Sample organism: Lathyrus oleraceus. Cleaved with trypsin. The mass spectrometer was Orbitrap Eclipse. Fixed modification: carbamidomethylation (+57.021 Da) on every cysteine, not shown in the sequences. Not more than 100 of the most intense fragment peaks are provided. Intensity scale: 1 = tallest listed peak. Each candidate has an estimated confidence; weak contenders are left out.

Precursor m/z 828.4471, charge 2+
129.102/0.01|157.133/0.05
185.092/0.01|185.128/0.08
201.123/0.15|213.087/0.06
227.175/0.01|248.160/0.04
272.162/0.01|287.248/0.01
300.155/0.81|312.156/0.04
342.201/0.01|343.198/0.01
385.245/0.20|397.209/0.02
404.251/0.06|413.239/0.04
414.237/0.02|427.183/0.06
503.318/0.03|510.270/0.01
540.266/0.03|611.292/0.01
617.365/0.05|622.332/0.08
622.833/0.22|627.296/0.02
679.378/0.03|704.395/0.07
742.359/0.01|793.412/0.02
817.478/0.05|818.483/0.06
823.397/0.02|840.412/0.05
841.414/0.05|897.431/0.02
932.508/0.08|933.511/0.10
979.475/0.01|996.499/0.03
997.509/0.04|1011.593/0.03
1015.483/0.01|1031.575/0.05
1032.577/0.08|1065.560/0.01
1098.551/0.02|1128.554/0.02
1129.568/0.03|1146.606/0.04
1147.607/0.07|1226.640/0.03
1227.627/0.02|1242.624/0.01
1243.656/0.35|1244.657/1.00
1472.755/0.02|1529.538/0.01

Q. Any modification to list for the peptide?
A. No, nothing to report.

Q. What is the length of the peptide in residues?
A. Length: 16 residues.

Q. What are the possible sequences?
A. IADIPDVDLSNVGVTK
Confidence: 99%

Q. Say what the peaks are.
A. 129.102 y1-18, 157.133 a2, 185.092 PD-28 internal, 185.128 b2, 201.123 LS internal, 213.087 PD internal, 248.160 y2, 272.162 a3, 300.155 b3, 312.156 PDV internal, 385.245 a4, 397.209 ADIP internal, 404.251 y4, 413.239 b4, 414.237 LSNV internal, 427.183 PDVD internal, 503.318 y5, 540.266 PDVDL internal, 617.365 y6, 622.332 y12^2, 627.296 PDVDLS internal, 704.395 y7, 817.478 y8, 932.508 y9, 1031.575 y10, 1129.568 y11-17, 1146.606 y11, 1226.640 y12-17, 1243.656 y12

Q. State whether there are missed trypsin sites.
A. No.

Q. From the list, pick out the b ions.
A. b2, b3 and b4.